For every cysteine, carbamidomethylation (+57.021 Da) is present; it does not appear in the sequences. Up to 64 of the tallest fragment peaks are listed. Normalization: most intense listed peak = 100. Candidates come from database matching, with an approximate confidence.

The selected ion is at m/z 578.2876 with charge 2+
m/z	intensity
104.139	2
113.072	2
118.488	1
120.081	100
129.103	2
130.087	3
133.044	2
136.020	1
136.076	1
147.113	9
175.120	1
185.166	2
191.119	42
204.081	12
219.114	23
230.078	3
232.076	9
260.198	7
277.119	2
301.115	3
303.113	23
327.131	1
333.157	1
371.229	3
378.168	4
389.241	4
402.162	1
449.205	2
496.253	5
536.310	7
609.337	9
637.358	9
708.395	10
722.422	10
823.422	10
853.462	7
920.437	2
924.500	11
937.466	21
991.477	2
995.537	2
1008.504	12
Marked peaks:
  175.120 y1 +R
  496.253 y4 +YGT
  609.337 y5 +I
  722.422 y6 +L
  853.462 y7 +M
  924.500 y8 +A
  995.537 y9 +A
  232.076 b2 +CA
  303.113 b3 +A
  133.044 a1
  204.081 a2
  136.076 imm(Y)
Putative peptide: CAAMLIYGTR
ID confidence: 0.99
Runners-up: none
Modified residues: only the fixed ones
Chemical formula: C49H82N14O14S2
Theoretical neutral mass: 1154.5576 Da
Error: +2.6 ppm
Cleavages seen: 7 of 9
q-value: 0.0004
Species: Mus musculus
Neutral mass: 1154.561 Da
Residues the ladder does not order: Y7-T9

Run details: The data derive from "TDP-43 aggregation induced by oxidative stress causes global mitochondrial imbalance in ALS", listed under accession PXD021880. The sample was obtained from Mus musculus. Cleavage enzyme: trypsin. Spectra were acquired on Q Exactive HF. Processing: isotope clusters collapsed and converted to charge 1; other peaks left as measured.